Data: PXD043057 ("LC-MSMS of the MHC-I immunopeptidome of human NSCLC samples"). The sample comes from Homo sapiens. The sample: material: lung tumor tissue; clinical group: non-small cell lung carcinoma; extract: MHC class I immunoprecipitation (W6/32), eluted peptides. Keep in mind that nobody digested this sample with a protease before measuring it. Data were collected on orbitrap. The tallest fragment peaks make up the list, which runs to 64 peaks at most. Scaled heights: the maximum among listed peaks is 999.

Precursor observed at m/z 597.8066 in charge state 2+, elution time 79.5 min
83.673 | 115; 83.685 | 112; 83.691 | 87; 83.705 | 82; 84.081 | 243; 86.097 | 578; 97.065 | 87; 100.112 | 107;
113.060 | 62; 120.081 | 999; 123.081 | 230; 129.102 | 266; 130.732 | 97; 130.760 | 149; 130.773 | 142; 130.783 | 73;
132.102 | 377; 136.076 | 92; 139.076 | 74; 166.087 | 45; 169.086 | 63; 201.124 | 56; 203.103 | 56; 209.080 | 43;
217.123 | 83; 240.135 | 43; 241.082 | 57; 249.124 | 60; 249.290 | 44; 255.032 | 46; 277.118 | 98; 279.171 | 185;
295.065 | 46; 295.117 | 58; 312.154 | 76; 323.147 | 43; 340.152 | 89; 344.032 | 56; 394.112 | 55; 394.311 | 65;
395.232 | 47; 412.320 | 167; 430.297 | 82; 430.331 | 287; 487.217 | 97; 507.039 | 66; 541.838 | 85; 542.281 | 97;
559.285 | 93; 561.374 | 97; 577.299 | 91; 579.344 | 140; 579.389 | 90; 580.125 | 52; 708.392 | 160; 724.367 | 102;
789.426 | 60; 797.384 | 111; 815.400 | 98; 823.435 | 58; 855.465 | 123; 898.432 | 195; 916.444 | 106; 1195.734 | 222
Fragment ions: y1 +I at 132.102; y2 +F at 279.171; y5 +KAT at 579.344; y6 +E at 708.392; y7 +F at 855.465; y9^2 +EV at 542.281; b2 +(pyro)-QE at 241.082; b3 +V at 340.152; b4 +F at 487.217; b7 +EKA at 815.400; b8 +T at 916.444; b7-H2O at 797.384; b8-H2O at 898.432; a3 at 312.154; int(TF) at 249.124; int(FE) at 277.118; immonium K-NH3 at 84.081; immonium L/I at 86.097; immonium F at 120.081
Proposed peptides:
1) (pyro)-QEVFEKATFI (prob. 0.99)
PTMs: cyclisation to pyroglutamate on the N-terminus
Molecular formula: C57H83N11O17
Calculated monoisotopic mass: 1193.5968 Da
Protein match: Nucleolin (NCL, P19338)
Residues the ladder does not order: K6-A7